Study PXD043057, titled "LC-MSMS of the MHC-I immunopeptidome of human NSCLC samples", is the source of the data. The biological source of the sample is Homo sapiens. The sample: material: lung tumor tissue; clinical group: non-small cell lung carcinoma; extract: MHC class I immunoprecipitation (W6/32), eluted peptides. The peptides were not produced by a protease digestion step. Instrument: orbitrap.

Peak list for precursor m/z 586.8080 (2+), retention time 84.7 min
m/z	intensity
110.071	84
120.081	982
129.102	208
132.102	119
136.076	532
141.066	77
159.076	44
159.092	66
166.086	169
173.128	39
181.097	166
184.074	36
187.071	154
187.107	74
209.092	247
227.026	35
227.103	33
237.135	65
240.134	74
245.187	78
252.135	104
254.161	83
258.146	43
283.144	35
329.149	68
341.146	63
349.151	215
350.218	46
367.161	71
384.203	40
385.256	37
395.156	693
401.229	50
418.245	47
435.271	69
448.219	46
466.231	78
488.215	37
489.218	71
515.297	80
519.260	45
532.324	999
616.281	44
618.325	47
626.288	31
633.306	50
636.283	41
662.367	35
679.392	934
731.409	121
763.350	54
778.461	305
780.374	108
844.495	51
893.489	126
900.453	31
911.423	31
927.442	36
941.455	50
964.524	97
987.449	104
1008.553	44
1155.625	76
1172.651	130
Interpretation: [-17.0265]-QPADVFPRLF, 99%
Modifications: cyclisation to pyroglutamate on the N-terminus
Chemical formula: C57H81N13O14
Bond coverage: 7 of 9
Neutral mass: 1171.601 Da
Residues the ladder does not order: Q1-P2, R8-L9
Fragment assignments: 166.086 = y1, 435.271 = y3, 532.324 = y4, 679.392 = y5, 778.461 = y6, 893.489 = y7, 964.524 = y8, 209.092 = b2, 395.156 = b4, 418.245 = y3-NH3, 515.297 = y4-NH3, 662.367 = y5-NH3, 181.097 = a2, 252.135 = a3, 367.161 = a4, 159.076 = AD-CO internal, 187.071 = AD internal, 254.161 = PR internal, 401.229 = FPR internal, 120.081 = immonium F